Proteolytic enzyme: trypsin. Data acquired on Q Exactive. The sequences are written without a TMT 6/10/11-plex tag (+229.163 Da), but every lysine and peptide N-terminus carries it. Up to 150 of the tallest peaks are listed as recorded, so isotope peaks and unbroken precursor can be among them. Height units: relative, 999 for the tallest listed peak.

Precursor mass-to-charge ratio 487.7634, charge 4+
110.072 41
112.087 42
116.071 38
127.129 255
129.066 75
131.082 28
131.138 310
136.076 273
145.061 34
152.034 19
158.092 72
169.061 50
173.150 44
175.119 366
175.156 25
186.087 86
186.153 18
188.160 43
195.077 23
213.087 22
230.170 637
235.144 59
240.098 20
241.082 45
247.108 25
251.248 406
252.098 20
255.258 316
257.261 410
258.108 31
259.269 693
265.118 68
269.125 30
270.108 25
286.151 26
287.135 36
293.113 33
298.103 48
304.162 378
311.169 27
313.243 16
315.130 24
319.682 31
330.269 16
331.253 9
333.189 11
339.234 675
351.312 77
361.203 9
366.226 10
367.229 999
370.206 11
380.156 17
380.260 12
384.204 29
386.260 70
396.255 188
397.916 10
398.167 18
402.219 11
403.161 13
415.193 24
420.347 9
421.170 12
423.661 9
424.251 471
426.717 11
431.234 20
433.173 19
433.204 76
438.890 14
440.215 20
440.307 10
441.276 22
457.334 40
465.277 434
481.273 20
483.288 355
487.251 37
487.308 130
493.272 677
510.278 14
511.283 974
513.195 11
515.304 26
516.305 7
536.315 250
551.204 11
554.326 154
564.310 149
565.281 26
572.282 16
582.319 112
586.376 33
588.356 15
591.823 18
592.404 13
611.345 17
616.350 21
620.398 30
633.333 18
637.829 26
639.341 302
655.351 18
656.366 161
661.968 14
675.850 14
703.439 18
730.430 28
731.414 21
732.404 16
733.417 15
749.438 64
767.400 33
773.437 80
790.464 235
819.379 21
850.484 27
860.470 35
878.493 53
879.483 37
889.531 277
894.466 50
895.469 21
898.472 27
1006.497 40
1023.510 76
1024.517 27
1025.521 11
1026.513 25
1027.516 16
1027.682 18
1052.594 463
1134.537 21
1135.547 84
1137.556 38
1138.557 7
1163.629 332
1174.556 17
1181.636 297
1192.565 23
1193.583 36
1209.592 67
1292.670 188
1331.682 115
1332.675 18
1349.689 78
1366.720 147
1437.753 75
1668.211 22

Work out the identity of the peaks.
{"367.229": "b1", "511.283": "b3", "493.272": "b3-H2O", "339.234": "a1", "230.170": "intact tag", "424.251": "b2", "1052.594": "y6", "304.162": "y2", "175.119": "y1", "483.288": "a3", "1163.629": "y7-H2O", "131.138": "tag reporter", "639.341": "b5", "1181.636": "y7", "889.531": "y5", "136.076": "Imm-Y", "127.129": "tag reporter", "790.464": "y4", "1292.670": "y8-NH3", "396.255": "a2", "554.326": "a4", "564.310": "b4-H2O", "1366.720": "y9", "487.308": "internal KE", "582.319": "b4", "186.087": "internal GQ", "773.437": "y4-NH3", "1349.689": "y9-NH3", "433.204": "y3", "129.066": "internal AG", "1437.753": "y10", "158.092": "y1-NH3", "265.118": "internal EY-CO", "749.438": "internal EYVK", "112.087": "Imm-R-NH3", "110.072": "Imm-H", "457.334": "internal VK", "287.135": "y2-NH3", "145.061": "internal GS", "767.400": "b6", "293.113": "internal EY", "586.376": "internal VKE", "258.108": "internal QE", "620.398": "internal YVK", "384.204": "b6^2", "311.169": "b5-H2O^2", "286.151": "y2-H2O", "315.130": "internal GQE", "415.193": "y3-H2O", "616.350": "internal KEE", "240.098": "internal QE-H2O", "440.215": "b7-NH3^2", "655.351": "y8^2", "611.345": "a5", "403.161": "internal QEY-H2O", "421.170": "internal QEY"}

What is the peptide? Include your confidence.
HGSAGQEYVKEER
Posterior probability: 0.99

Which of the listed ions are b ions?
b1, b2, b3, b4, b5 and b6.

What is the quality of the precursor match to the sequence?
Using the theoretical m/z of 487.7627, one obtains an error of +1.5 ppm.